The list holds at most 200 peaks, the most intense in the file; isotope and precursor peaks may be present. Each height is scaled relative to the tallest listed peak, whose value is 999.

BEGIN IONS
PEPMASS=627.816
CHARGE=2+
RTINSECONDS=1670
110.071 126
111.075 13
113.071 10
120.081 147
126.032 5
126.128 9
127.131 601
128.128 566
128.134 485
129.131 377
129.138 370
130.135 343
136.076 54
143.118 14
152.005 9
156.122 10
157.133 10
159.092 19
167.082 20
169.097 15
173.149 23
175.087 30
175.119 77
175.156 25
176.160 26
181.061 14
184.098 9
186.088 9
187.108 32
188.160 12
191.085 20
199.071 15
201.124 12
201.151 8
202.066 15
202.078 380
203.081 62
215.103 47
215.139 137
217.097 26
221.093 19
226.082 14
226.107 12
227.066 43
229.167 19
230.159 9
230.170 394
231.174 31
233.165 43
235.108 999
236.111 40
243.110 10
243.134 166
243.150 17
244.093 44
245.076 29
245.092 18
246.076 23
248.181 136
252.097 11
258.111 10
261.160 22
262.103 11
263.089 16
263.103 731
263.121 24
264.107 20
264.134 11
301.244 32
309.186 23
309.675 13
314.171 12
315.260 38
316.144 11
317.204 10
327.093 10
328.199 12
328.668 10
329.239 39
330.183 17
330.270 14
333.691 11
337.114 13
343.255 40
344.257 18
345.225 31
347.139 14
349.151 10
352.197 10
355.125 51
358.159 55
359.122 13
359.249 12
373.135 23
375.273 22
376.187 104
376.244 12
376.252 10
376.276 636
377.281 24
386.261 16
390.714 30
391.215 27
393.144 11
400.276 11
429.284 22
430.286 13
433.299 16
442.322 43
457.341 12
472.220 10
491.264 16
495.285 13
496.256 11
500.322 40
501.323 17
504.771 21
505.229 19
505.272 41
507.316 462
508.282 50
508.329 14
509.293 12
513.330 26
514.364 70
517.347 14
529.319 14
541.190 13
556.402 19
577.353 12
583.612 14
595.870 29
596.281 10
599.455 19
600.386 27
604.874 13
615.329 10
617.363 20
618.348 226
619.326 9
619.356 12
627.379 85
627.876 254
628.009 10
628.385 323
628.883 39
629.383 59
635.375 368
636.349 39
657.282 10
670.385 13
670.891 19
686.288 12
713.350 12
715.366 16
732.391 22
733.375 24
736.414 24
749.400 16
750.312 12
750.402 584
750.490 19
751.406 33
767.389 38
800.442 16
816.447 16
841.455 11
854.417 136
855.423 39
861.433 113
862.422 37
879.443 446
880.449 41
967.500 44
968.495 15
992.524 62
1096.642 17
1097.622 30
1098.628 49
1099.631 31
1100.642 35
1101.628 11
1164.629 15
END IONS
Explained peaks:
ion	m/z
Imm-F	120.081
reporter ion	126.128
reporter ion	127.131
reporter ion	128.128
reporter ion	128.134
reporter ion	129.131
reporter ion	129.138
reporter ion	130.135
LE-28 internal	215.139
ED-18 internal	227.066
cleaved tag	230.170
cleaved tag 13C	231.174
FL-28 internal	233.165
a2	235.108
a2 13C	236.111
LE internal	243.134
DQ internal	244.093
ED internal	245.076
b2-18	245.092
FL internal	261.160
b2	263.103
b2 13C	264.107
EDQ-18 internal	355.125
LED internal	358.159
y1-17	359.249
EDQ internal	373.135
b3	376.187
y1	376.276
y1 13C	377.281
b4	505.229
y2	507.316
y3-18	617.363
y3-17	618.348
y3-17 13C	619.356
y3	635.375
y4-18	732.391
y4-17	733.375
y4	750.402
y4 13C	751.406
y5-18	861.433
y5-17	862.422
y5	879.443
y5 13C	880.449
y6	992.524
Top candidate: DFLEDQMK[+229.1629]
Match confidence: 0.99
Calculated mass: 1253.6165 Da | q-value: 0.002 | Order not shown by the fragments: D1-F2

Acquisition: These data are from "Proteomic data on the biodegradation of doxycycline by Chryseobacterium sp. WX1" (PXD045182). Organism: Chryseobacterium sp. P567. Conditions of this sample: strain: WX1; material: cells; time: 24 h; medium: doxycycline degradation medium. The proteins had been digested by trypsin. Acquired on Orbitrap Exploris 480 with HCD.